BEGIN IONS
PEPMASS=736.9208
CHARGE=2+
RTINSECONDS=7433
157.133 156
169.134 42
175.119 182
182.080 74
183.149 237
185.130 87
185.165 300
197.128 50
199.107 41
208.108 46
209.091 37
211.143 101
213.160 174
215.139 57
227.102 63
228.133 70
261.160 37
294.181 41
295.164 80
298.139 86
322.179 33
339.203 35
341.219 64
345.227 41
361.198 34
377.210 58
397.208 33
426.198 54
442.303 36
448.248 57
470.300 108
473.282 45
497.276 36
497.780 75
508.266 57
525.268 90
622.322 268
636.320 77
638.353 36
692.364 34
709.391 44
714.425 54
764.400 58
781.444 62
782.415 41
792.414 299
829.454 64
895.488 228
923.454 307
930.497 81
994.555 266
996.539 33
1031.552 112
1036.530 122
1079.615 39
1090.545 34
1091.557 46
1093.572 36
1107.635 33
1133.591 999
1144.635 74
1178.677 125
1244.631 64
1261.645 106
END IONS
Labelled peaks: [(182.080, "y_1"), (295.164, "y_2"), (470.300, "b_4"), (781.444, "b_7"), (895.488, "b_8"), (448.248, "b_8 2+"), (994.555, "b_9"), (497.780, "b_9 2+"), (1107.635, "b_10"), (1178.677, "b_11"), (442.303, "a_4")]
Interpretation: KIEVPVDNVLAIY, probability 99%
PTMs: none
Calculated monoisotopic mass: 1471.8286 Da
Mass error: -1.1 ppm
Share of listed intensity explained: 17%
Backbone bonds with an ion: 7 of 12
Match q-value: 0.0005
Source protein: ClpXP protease specificity-enhancing factor (sspB, Q1LIC8)
Position in protein: 78-90
Neutral mass: 1471.827 Da

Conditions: Organism of origin: Cupriavidus metallidurans CH34. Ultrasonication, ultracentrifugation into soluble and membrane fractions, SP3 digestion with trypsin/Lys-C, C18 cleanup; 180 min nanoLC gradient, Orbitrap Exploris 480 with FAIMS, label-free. Experimental condition: medium: Tris-buffered mineral salt medium with sodium gluconate. Enzymatic digestion was performed using trypsin. Fragment spectra were generated by HCD and measured on Orbitrap Exploris 480.